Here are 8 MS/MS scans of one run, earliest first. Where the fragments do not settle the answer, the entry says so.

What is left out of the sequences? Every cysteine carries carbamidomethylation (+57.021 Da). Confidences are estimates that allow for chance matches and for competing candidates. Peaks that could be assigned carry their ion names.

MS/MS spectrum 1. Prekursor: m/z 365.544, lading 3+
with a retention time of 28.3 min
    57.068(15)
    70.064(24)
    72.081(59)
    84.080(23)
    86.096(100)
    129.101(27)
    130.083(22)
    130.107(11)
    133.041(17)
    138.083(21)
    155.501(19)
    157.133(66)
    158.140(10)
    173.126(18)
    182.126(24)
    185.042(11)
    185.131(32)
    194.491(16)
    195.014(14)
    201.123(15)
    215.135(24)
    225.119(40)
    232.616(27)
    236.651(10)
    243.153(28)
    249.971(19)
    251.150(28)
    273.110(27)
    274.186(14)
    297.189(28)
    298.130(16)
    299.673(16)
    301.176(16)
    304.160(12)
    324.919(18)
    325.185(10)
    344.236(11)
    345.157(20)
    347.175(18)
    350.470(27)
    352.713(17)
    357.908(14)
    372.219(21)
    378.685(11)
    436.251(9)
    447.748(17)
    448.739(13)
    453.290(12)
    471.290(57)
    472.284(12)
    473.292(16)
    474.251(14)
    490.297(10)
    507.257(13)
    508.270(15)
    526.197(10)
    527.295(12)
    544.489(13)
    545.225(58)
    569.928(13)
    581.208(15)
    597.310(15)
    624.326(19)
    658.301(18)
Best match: no confident match

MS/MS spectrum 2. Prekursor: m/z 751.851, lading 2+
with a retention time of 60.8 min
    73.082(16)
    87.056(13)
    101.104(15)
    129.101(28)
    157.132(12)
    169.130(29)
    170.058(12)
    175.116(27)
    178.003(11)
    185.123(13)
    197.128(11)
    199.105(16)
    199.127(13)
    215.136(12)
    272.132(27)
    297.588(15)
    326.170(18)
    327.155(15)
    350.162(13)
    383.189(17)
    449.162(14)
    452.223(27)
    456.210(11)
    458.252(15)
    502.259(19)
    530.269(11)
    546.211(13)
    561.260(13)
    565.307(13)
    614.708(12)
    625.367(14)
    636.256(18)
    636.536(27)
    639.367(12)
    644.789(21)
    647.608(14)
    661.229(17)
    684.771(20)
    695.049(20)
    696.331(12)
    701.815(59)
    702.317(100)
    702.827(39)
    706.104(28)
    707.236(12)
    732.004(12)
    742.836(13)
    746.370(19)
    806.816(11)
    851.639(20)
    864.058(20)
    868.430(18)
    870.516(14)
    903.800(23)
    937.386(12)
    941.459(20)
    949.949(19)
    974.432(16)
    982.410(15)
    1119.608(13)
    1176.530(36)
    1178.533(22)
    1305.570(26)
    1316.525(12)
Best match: no confident match
Part of the spectrum fits: VPEGFDYELYNR, 2+, precursor 751.35. Ions: 197.13 (b2) | 326.17 (b3) | 452.22 (y3) | 565.31 (y4) | 1176.53 (y9) | 1305.57 (y10)

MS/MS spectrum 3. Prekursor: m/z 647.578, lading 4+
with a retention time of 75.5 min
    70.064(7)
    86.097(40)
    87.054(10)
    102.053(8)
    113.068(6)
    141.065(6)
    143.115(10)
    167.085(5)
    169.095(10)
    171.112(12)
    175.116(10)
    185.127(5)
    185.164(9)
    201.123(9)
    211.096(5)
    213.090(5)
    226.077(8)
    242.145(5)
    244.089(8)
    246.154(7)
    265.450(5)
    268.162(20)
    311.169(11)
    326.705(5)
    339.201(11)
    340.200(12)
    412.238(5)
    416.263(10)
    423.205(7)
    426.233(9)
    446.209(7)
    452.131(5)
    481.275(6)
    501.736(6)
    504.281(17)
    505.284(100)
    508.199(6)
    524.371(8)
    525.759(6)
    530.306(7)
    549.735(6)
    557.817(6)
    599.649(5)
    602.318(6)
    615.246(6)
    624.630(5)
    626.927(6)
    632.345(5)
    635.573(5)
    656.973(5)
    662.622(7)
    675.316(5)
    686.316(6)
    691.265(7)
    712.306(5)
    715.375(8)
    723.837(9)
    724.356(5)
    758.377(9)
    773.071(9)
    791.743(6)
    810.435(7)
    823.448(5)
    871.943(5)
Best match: none found

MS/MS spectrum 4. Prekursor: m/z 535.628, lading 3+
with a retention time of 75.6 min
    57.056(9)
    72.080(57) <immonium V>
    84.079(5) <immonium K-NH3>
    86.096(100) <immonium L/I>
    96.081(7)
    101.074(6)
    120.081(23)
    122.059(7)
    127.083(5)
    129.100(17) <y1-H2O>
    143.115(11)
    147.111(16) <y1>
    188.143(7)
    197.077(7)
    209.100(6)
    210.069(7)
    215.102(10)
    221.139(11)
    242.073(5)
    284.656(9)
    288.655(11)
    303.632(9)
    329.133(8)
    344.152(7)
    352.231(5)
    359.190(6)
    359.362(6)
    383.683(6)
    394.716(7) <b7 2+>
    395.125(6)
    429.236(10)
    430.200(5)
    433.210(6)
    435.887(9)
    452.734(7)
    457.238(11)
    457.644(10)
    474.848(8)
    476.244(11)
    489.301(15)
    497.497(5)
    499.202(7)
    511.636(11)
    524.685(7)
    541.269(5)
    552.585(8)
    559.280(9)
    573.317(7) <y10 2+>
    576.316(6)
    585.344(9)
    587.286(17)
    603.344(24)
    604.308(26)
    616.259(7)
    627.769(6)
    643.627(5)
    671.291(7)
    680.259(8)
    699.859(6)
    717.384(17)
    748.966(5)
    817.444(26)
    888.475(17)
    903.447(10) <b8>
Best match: KAMETVKDLIEEAK (weak); else SLAHGGLTRGLHEGAK at M+1 (very weak)

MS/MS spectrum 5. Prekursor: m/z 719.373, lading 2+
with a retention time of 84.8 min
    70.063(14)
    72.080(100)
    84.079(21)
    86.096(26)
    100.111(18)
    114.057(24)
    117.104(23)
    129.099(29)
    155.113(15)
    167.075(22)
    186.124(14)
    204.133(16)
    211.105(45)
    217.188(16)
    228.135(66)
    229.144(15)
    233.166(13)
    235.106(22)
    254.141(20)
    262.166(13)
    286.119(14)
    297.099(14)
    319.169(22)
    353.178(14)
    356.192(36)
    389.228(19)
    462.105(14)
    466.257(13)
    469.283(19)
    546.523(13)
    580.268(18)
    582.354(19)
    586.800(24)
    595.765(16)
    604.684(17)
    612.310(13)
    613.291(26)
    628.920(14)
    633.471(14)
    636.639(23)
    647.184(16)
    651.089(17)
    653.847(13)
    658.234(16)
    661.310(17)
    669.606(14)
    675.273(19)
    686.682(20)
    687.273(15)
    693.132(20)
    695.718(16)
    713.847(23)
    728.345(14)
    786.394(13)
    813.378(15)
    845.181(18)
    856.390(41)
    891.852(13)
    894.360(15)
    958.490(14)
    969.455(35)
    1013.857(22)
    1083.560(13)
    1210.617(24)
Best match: none found

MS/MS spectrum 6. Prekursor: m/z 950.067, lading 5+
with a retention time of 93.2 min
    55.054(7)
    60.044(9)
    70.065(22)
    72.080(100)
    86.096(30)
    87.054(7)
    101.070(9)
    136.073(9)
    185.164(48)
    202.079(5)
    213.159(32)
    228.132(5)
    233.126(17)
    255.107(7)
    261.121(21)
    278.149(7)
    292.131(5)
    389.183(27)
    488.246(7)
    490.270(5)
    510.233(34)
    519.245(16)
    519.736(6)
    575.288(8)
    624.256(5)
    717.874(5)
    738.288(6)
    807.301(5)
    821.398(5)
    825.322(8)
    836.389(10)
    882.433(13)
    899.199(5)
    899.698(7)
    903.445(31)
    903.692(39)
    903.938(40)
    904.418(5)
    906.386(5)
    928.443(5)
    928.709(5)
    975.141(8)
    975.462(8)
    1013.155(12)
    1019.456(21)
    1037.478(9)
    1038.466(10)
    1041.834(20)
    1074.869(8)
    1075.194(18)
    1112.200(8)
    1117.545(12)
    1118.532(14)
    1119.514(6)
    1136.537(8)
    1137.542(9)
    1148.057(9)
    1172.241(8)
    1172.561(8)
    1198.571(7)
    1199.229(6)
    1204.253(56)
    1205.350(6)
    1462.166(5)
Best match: not identified

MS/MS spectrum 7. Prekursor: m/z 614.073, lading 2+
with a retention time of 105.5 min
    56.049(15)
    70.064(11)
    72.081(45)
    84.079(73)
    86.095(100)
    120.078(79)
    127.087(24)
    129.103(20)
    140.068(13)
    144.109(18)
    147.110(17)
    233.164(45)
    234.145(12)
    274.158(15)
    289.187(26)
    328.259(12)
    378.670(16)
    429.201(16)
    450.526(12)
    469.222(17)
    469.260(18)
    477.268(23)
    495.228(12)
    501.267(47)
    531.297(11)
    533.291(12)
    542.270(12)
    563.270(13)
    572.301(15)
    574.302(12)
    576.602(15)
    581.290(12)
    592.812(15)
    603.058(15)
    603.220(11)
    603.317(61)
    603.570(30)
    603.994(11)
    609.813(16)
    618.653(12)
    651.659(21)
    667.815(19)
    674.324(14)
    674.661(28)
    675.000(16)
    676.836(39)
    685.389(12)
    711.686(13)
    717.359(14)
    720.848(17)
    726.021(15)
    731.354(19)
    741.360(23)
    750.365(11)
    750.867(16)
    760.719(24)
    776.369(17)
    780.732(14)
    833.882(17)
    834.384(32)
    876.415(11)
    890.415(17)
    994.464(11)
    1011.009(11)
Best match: not identified

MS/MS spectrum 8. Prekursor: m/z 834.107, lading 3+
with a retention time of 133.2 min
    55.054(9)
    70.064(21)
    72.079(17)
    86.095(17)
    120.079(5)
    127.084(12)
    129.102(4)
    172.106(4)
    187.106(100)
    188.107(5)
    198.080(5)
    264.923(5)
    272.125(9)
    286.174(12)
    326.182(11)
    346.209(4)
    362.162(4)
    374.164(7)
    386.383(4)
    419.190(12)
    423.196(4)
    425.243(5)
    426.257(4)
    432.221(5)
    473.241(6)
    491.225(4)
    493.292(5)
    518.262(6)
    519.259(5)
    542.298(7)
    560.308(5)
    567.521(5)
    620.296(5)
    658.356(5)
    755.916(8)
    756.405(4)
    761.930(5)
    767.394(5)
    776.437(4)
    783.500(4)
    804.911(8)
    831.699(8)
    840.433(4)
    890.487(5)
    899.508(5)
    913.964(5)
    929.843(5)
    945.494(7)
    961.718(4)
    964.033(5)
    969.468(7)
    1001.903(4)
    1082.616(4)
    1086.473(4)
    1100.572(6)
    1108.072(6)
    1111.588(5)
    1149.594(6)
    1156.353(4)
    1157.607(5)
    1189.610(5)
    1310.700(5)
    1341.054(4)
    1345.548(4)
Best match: unknown

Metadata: Organism(s): Morus alba. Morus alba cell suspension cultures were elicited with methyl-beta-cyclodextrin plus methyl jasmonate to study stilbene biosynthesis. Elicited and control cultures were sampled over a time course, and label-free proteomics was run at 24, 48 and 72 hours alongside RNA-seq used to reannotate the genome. The sample: material: suspension culture cells; extract: total protein, phenol extraction, tryptic digest. The protease used was trypsin. For these measurements the instrument was 6550 iFunnel Q-TOF LC/MS and fragmentation was done by CID.